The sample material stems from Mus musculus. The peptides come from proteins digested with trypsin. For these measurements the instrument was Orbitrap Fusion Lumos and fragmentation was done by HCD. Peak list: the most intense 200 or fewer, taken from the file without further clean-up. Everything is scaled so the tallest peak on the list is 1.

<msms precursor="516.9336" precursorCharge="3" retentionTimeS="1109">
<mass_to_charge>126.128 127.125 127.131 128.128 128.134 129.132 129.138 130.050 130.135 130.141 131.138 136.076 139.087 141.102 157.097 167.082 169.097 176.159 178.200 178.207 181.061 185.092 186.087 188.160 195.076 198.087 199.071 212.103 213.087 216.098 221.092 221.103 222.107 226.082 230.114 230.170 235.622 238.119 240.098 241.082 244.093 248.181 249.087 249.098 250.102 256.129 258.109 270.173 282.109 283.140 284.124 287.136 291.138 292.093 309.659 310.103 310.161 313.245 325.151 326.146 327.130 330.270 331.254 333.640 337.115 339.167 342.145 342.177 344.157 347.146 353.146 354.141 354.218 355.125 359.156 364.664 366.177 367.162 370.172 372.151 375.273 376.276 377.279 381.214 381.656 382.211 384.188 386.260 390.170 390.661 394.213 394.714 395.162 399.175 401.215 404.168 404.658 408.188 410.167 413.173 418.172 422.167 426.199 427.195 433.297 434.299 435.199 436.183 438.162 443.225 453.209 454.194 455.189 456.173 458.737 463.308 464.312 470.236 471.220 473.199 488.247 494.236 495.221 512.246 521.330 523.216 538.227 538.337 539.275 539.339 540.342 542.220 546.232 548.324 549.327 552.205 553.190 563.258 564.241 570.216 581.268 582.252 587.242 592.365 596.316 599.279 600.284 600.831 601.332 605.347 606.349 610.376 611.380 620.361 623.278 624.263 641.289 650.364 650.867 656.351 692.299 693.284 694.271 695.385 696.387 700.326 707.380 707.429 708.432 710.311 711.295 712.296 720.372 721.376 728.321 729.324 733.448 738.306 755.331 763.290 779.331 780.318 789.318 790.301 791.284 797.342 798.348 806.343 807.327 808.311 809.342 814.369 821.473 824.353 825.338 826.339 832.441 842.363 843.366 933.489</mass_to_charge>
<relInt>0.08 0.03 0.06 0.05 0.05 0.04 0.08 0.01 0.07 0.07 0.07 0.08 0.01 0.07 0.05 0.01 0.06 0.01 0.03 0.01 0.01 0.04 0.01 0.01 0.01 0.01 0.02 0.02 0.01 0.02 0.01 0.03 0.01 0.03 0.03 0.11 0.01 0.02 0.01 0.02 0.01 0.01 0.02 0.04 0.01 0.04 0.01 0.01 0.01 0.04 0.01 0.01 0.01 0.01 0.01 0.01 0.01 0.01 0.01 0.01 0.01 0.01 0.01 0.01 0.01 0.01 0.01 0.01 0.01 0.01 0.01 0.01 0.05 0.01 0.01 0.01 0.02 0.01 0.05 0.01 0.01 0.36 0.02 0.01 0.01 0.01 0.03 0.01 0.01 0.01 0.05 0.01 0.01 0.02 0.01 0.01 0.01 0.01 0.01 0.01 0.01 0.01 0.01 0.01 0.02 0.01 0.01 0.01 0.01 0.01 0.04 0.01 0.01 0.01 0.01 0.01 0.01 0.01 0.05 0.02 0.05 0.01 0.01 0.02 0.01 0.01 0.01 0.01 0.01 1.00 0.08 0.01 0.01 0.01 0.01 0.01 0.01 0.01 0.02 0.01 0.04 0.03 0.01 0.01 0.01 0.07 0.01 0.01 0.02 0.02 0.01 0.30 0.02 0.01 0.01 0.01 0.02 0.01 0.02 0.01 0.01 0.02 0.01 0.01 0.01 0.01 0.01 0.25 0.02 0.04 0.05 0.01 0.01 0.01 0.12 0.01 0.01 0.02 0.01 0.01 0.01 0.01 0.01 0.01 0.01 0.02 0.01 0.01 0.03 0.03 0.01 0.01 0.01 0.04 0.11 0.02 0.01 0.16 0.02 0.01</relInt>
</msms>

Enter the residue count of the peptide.
12 residues.

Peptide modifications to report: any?
Yes (a TMT 6/10/11-plex tag on K12).

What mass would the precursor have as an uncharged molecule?
Multiplying (m/z − 1.00728) by 3 gives a neutral mass of 1547.779 Da.

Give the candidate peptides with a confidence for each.
  SPANTQENPAYK[TMT6plex], probability 0.99

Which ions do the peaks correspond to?
376.276 [y1], 539.339 [y2], 270.173 [y2^2+], 610.376 [y3], 707.429 [y4], 354.218 [y4^2+], 821.473 [y5], 185.092 [b2], 256.129 [b3], 370.172 [b4], 471.220 [b5], 599.279 [b6], 728.321 [b7], 842.363 [b8], 521.330 [y2-H2O], 592.365 [y3-H2O], 933.489 [y6-NH3], 167.082 [b2-H2O], 238.119 [b3-H2O], 353.146 [b4-NH3], 453.209 [b5-H2O], 454.194 [b5-NH3], 581.268 [b6-H2O], 582.252 [b6-NH3], 710.311 [b7-H2O], 711.295 [b7-NH3], 824.353 [b8-H2O], 825.338 [b8-NH3], 157.097 [a2], 342.177 [a4], 443.225 [a5], 700.326 [a7], 814.369 [a8], 141.102 [int PA-CO], 169.097 [int PA], 186.087 [int AN], 198.087 [int NT-H2O], 212.103 [int NP], 216.098 [int NT], 226.082 [int EN-H2O], 230.114 [int TQ], 240.098 [int QE-H2O], 244.093 [int EN], 258.109 [int QE], 283.140 [int PAN], 287.136 [int ANT], 326.146 [int NTQ-H2O], 344.157 [int NTQ], 354.141 [int QEN-H2O], 359.156 [int TQE], 372.151 [int QEN], 384.188 [int PANT], 473.199 [int NTQE], 512.246 [int PANTQ], 641.289 [int PANTQE], 136.076 [Imm-Y], 230.170 [tag ion], 126.128 [reporter], 127.125 [reporter], 127.131 [reporter], 128.128 [reporter], 128.134 [reporter], 129.132 [reporter], 129.138 [reporter], 130.135 [reporter], 130.141 [reporter], 131.138 [reporter], 377.279 [y1 isotope], 540.342 [y2 isotope], 600.284 [b6 isotope], 611.380 [y3 isotope], 708.432 [y4 isotope], 712.296 [b7-NH3 isotope], 729.324 [b7 isotope], 826.339 [b8-NH3 isotope], 843.366 [b8 isotope]